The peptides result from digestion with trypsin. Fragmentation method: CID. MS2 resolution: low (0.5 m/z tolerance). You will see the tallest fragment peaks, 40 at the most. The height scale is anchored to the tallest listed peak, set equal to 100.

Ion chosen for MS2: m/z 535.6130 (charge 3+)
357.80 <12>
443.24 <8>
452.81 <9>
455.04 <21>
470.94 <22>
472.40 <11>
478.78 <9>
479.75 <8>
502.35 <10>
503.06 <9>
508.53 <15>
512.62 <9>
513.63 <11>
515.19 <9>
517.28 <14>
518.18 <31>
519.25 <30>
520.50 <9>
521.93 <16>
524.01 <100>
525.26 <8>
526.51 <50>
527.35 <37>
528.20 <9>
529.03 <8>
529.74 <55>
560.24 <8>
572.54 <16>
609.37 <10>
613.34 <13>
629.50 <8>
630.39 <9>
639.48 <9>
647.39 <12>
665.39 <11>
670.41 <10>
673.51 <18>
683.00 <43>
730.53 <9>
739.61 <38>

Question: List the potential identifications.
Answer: EIHATIPETGLMHR
Assignment confidence: 0.99

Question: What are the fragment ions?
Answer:
y3 443.24
y8^2 470.94
b10^2 525.26
precursor-H2O^3 529.74
y5 or y11^2 613.34
b12^2 or b6-H2O 647.39
b6 665.39

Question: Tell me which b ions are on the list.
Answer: b6 and b10.

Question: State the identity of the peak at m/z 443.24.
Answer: For m/z 443.24, the assignment is y3: the last 3 residues (MHR), charge 1+.